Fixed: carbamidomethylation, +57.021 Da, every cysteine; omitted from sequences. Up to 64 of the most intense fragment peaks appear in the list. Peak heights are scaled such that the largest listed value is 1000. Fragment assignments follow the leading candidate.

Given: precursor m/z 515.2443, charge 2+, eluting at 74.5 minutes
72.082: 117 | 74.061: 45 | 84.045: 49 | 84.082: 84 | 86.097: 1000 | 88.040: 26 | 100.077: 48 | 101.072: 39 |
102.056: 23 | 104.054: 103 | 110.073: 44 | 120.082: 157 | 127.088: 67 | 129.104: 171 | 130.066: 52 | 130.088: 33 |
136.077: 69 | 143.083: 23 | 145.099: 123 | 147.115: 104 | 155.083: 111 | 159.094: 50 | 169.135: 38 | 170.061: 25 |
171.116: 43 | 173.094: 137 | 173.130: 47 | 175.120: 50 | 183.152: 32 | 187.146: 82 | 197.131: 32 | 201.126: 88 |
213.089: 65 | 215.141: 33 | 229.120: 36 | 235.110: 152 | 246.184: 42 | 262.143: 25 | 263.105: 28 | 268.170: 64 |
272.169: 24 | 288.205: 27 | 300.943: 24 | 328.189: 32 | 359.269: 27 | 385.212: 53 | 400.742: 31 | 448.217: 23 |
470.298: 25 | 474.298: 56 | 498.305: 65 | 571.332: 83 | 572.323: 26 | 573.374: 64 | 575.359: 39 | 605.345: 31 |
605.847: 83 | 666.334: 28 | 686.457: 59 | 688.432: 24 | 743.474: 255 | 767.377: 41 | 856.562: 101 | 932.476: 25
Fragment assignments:
  147.115 y1
  262.143 y2
  448.217 y3
  666.334 y5
  767.377 y6
  263.105 b2
  129.104 y1-18
  130.088 y1-17
  88.040 a1
  235.110 a2
  74.061 immonium T
  84.082 immonium K-17
  120.082 immonium F
  159.094 immonium W
Leading candidate: DFTAFWDK
Confidence: 75%
Other possibilities: something else - 25%
Observed mass: 1028.474 Da

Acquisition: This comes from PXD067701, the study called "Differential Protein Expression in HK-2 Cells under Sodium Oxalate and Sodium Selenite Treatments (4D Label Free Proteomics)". Species: Homo sapiens. Recorded for this sample: strain: HK-2; material: cells. Protease: trypsin. Spectra were recorded on Q Exactive using HCD fragmentation.